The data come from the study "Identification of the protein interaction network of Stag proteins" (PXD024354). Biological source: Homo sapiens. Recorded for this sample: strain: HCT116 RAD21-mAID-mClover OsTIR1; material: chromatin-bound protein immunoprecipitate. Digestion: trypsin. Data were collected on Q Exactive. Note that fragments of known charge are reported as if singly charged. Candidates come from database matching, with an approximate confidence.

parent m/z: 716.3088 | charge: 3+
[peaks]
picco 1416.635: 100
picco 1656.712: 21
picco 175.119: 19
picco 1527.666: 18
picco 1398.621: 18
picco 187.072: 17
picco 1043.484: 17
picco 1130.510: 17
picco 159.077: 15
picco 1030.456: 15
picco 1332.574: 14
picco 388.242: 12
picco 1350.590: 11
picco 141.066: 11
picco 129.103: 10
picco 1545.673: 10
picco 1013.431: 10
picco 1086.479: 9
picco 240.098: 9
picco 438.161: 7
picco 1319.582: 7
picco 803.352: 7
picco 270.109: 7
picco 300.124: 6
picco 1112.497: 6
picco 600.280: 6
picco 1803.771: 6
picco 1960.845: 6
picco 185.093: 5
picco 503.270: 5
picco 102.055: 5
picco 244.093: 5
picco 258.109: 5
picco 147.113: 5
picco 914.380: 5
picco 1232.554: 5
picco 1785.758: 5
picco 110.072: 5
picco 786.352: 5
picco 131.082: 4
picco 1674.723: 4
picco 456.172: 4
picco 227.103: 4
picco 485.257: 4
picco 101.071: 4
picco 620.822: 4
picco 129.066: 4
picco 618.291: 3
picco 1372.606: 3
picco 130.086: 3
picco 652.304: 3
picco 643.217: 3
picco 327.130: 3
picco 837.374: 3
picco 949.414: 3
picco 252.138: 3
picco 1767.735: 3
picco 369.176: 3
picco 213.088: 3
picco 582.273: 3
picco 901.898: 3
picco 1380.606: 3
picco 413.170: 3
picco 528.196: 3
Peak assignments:
y1: 175.119
y3: 388.242
y4: 503.270
y4^2: 252.138
y5: 618.291
y9: 1030.456
y11: 1232.554
y12: 1319.582
y13: 1416.635
y14: 1545.673
y15^2: 837.374
y16^2: 901.898
y18: 1960.845
b2: 187.072
b3: 244.093
y4-H2O: 485.257
y7-H2O: 786.352
y9-NH3: 1013.431
y13-H2O: 1398.621
y14-H2O: 1527.666
y15-NH3: 1656.712
y16-NH3: 1785.758
b4-H2O: 327.130
b5-H2O: 456.172
a2: 159.077
int PS: 185.093
int EP: 227.103
int EQ-H2O: 240.098
int EQ: 258.109
int PEAD: 413.170
int PEADD: 528.196
int PEADDD: 643.217
imm Q: 101.071
imm E: 102.055
Best hit: GEGTEQEPSTTPEADDDGRR
Confidence in the match: very strong
Chemical formula: C83H131N27O40; Monoisotopic mass: 2145.9047 Da; Intensity explained: 65%; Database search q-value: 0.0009; Species: Homo sapiens; Precursor neutral mass: 2145.905 Da; Order not fixed by the main ion series: G1-E2, P12-D15, G18-R19